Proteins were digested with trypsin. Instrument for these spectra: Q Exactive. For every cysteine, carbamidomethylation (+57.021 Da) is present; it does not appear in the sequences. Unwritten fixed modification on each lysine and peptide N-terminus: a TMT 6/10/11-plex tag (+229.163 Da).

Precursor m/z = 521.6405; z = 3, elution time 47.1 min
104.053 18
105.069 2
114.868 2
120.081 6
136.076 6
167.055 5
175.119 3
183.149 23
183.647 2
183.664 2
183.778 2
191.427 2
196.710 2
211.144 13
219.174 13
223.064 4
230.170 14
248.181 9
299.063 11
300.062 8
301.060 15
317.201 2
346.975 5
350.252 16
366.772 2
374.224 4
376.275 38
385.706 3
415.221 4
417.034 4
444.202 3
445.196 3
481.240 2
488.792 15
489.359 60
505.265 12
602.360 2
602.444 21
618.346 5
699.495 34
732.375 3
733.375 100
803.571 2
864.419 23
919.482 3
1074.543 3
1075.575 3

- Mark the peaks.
  y1 +K = 376.28, y2 +L = 489.36, y3 +L = 602.44, y4 +P = 699.50, y4 2+ = 350.25, b2 +GS = 374.22, b3 +M = 505.27, b4 +I = 618.35, b5 +D = 733.38, b6 +M = 864.42, b8 +PL = 1074.54, PL-CO internal = 183.15, PL internal = 211.14, immonium M = 104.05, cleaved tag = 230.17

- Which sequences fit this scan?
  GSMIDMPLLK 99%

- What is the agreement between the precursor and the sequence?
  +1.2 ppm, based on a calculated m/z of 521.6399.

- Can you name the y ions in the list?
  y1, y2, y3 and y4.